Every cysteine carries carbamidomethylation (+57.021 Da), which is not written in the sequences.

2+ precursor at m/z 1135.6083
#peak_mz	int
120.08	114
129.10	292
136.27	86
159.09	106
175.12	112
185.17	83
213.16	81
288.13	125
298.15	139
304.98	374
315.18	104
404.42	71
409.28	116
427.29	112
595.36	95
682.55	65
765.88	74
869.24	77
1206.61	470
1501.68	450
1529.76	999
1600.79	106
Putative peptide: VLLTWKPPEPPPETSFIYR - high
Modified residues: none
Calculated monoisotopic mass: 2269.2147 Da
Mass error: -5.6 ppm
Bonds covered: 5 of 18
Source protein: Obscurin-like protein 1 (Obsl1, D3YYU8)
Location: 534-552
Species: Mus musculus
Observed mass: 2269.202 Da
Order not shown by the fragments: V1-L2, L3-T4, W5-K6, P7-E9, P10-Y18
Marked peaks: F immonium 120.08, W immonium 159.09, y1 175.12, a2 185.17, b2 213.16, int TW 288.13, int WK 315.18, b4-H2O 409.28, b4 427.29, b5-H2O 595.36, y10 1206.61, y13 1529.76

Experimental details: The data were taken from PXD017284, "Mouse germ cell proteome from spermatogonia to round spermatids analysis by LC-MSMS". The specimen is from Mus musculus. Recorded for this sample: material: male germ cells; fraction: fraction 5. The proteins underwent trypsin digestion. The mass spectrometer used was Q Exactive HF, with HCD as the fragmentation method.